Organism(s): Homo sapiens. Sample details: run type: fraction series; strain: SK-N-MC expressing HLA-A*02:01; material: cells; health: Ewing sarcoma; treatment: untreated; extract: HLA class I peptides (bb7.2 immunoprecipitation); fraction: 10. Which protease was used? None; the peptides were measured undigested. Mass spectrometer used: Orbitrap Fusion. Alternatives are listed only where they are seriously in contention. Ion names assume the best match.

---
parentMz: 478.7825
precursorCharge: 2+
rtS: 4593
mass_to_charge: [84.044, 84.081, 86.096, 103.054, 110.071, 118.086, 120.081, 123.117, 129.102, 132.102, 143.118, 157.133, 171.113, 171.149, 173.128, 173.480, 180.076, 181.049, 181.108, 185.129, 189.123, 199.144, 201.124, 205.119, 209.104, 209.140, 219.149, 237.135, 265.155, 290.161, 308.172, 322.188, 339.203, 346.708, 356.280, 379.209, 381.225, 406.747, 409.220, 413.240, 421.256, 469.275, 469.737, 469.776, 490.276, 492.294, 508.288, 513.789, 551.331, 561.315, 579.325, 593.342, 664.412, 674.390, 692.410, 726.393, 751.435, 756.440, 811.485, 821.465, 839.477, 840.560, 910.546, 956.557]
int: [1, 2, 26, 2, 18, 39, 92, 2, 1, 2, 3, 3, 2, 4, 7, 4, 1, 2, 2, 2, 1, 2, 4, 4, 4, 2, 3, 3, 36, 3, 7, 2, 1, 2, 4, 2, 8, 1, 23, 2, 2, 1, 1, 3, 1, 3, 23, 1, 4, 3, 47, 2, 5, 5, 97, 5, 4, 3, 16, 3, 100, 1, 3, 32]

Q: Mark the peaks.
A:
- 118.086: y1 +V
- 265.155: y2 +F
- 756.440: y7
- 201.124: b2 +SL
- 409.220: b4 +AH
- 508.288: b5 +V
- 579.325: b6 +A
- 692.410: b7 +I
- 346.708: b7++
- 839.477: b8 +F
- 490.276: b5-H2O
- 561.315: b6-H2O
- 821.465: b8-H2O
- 173.128: a2
- 381.225: a4
- 551.331: a6
- 664.412: a7
- 811.485: a8
- 469.776: precursor-H2O++
- 956.557: precursor
- 143.118: VA-CO internal
- 157.133: LA-CO internal
- 171.113: VA internal
- 181.108: AH-CO internal
- 185.129: LA internal
- 209.104: AH internal
- 209.140: HV-CO internal
- 237.135: HV internal
- 308.172: AHV internal
- 322.188: LAH internal
- 379.209: AHVA internal
- 421.256: LAHV internal
- 86.096: imm(L/I)
- 110.071: imm(H)
- 120.081: imm(F)

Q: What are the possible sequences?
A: SLAHVAIFV 99%

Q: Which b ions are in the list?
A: b2, b4, b5, b6, b7 and b8.

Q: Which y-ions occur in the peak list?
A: y1, y2 and y7.

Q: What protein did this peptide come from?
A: Short transient receptor potential channel 1 (TRPC1, P48995), residues 600 to 608.

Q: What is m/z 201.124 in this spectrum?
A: At m/z 201.124: b2, corresponding to the first 2 residues (SL), charge 1+.